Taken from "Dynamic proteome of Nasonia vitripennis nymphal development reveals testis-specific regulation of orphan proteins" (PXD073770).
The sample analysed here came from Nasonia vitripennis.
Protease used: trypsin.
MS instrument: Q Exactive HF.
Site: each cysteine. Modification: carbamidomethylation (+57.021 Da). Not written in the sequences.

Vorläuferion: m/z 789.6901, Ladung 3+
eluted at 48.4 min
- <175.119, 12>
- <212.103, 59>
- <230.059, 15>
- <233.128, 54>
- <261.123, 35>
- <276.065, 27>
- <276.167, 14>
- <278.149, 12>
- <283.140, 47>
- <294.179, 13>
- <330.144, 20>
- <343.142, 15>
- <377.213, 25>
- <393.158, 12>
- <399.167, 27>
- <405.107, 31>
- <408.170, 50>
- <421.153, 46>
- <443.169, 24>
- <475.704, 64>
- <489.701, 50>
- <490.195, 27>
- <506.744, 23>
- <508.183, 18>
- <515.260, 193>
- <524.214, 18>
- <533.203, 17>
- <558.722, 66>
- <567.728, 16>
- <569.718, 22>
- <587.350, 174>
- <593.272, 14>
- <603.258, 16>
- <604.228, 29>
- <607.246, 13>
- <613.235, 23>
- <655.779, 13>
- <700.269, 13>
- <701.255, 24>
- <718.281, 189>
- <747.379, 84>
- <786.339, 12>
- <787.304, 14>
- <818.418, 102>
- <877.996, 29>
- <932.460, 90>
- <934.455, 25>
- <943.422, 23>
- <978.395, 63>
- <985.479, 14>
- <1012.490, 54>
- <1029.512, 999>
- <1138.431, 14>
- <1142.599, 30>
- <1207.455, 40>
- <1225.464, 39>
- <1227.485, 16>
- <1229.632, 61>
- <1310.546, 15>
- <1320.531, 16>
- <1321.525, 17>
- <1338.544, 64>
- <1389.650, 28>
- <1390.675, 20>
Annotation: 175.12 (y1), 276.17 (y2), 377.21 (y3), 587.35 (y5), 294.18 (y5^2+), 747.38 (y6), 818.42 (y7), 932.46 (y8), 1029.51 (y9), 515.26 (y9^2+), 1142.60 (y10), 1229.63 (y11), 1389.65 (y12), 276.07 (b2), 405.11 (b3), 533.20 (b4), 718.28 (b6), 408.17 (b7^2+), 978.40 (b8), 489.70 (b8^2+), 1138.43 (b9), 569.72 (b9^2+), 1225.46 (b10), 613.24 (b10^2+), 1338.54 (b11), 1012.49 (y9-17), 506.74 (y9-17^2+), 700.27 (b6-18), 701.26 (b6-17), 399.17 (b7-18^2+), 1207.46 (b10-18), 604.23 (b10-18^2+), 1320.53 (b11-18), 1321.53 (b11-17), 1310.55 (a11), 212.10 (internal PN), 233.13 (internal PY-28), 261.12 (internal PY), 283.14 (internal GQP), 421.15 (internal PYC), 443.17 (internal PNAC), 508.18 (internal PYCS), 524.21 (internal YCSL)
ID: CDEKGQPYCSLPNACPLTTR, probability 0.99
Molecular formula: C97H155N29O34S3
Intensity explained: 87%
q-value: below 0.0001
Precursor neutral mass: 2366.048 Da
Order not shown by the fragments: C1-D2, G5-Q6, P16-L17